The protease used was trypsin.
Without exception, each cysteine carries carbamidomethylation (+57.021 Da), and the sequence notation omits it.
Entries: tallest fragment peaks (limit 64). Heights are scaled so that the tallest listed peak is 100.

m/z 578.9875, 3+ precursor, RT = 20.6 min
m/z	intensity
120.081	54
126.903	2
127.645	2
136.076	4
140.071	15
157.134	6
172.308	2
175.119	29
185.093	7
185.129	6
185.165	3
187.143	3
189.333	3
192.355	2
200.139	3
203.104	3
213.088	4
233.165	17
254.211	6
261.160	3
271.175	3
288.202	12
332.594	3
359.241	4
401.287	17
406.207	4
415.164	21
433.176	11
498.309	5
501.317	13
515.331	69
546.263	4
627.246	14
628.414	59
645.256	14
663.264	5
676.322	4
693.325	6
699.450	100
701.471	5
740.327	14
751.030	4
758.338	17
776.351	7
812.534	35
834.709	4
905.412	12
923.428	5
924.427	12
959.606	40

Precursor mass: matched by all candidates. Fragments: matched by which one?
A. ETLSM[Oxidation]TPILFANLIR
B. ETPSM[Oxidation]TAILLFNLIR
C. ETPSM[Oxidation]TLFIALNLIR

Candidate C, ETPSM[Oxidation]TLFIALNLIR.

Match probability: 99%
Explained peaks:
Imm-F: 120.081
internal IA-CO: 157.134
y1: 175.119
internal PS: 185.093
internal IA: 185.129
a2: 203.104
b2-H2O: 213.088
internal LF-CO: 233.165
internal LF: 261.160
y2-NH3: 271.175
y2: 288.202
y3: 401.287
internal TPSM[Oxidation]: 433.176
y4-NH3: 498.309
y4: 515.331
internal PSM[Oxidation]TL: 546.263
y5: 628.414
b6-H2O: 645.256
b6: 663.264
internal PSM[Oxidation]TLF: 693.325
y6: 699.450
b7-H2O: 758.338
b7: 776.351
y7: 812.534
b8-H2O: 905.412
b8: 923.428
y8: 959.606